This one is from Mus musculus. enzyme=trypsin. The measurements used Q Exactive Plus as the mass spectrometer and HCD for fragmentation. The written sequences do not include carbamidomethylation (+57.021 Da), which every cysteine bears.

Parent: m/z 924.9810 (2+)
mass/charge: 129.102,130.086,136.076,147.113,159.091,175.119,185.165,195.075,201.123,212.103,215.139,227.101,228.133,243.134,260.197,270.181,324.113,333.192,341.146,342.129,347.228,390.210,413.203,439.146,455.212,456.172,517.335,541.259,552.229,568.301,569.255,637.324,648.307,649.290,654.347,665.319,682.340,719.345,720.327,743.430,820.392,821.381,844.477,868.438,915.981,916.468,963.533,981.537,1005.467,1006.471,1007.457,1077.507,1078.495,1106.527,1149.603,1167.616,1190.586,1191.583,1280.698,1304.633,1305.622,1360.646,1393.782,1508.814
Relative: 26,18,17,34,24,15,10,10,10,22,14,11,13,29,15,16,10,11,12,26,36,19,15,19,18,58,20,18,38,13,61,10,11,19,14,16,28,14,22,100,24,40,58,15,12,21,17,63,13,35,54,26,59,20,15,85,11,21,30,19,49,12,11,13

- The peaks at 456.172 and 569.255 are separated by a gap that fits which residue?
  Difference 113.083, in line with leucine or isoleucine (L/I) (residue mass 113.084).

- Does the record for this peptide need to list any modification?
  The answer is no.

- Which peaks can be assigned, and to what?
  147.113 y1, 260.197 y2, 347.228 y3, 517.335 y5, 743.430 y7, 844.477 y8, 981.537 y9, 1167.616 y10, 1280.698 y11, 1393.782 y12, 1508.814 y13, 212.103 b2, 341.146 b3, 456.172 b4, 569.255 b5, 682.340 b6, 1106.527 b9, 129.102 y1-H2O, 130.086 y1-NH3, 963.533 y9-H2O, 1149.603 y10-H2O, 195.075 b2-NH3, 439.146 b4-NH3, 552.229 b5-NH3, 665.319 b6-NH3, 541.259 a5, 654.347 a6, 915.981 parent-H2O++, 916.468 parent-NH3++, 201.123 int(IS), 227.101 int(PE), 342.129 int(PED), 455.212 int(PEDL), 568.301 int(PEDLI), 159.091 W immonium

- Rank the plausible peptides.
  NPEDLIWHTPEGISIK, 99%

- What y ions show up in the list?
  y1, y2, y3, y5, y7, y8, y9, y10, y11, y12 and y13.